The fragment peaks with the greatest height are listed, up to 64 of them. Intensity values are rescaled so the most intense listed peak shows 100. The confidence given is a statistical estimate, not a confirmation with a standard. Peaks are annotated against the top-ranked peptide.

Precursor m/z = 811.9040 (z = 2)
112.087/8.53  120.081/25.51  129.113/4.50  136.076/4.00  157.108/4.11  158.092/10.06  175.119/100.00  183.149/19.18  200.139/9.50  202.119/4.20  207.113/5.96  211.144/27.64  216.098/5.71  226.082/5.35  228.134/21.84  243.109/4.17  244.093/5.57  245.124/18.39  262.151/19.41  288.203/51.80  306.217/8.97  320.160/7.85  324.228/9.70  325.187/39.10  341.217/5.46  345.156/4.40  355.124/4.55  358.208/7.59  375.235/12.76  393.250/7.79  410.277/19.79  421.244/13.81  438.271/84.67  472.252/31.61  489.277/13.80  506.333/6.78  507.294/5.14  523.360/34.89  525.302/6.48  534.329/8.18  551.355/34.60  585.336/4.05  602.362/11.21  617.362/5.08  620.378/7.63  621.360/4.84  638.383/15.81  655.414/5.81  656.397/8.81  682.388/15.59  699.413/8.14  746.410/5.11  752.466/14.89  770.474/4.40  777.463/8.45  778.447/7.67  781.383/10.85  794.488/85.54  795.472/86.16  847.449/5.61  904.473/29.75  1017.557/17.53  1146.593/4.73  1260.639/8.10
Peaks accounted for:
175.119 y1
288.203 y2
904.473 y8
120.081 F immonium
1017.557 y9
158.092 y1-NH3
112.087 R-NH3 immonium
1260.639 y11
207.113 a2
847.449 y7
746.410 y6
617.362 y5
1146.593 y10
129.113 R immonium
345.156 b3-H2O
157.108 y1-H2O
Interpretation: FSQNELGTELTDIR (prob. 99%)
Modified residues: none
Calculated monoisotopic mass: 1621.7948 Da
Explained intensity: 26%
Cleavages seen: 9 of 13
Precursor neutral mass: 1621.793 Da

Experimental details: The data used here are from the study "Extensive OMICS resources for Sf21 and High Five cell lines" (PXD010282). Species in the dataset: Spodoptera frugiperda and Trichoplusia ni. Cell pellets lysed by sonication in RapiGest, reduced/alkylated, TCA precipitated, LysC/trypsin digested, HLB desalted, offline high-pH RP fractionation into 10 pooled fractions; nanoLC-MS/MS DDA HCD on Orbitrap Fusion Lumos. Conditions of this sample: strain: Sf21; material: cells; extract: tryptic peptides, high pH reversed-phase prefractionated; method: MaxQuant Andromeda peak list, HCD FTMS. The digest was prepared with trypsin. Where isotope peaks gave a fragment's charge, it was converted to its singly charged m/z.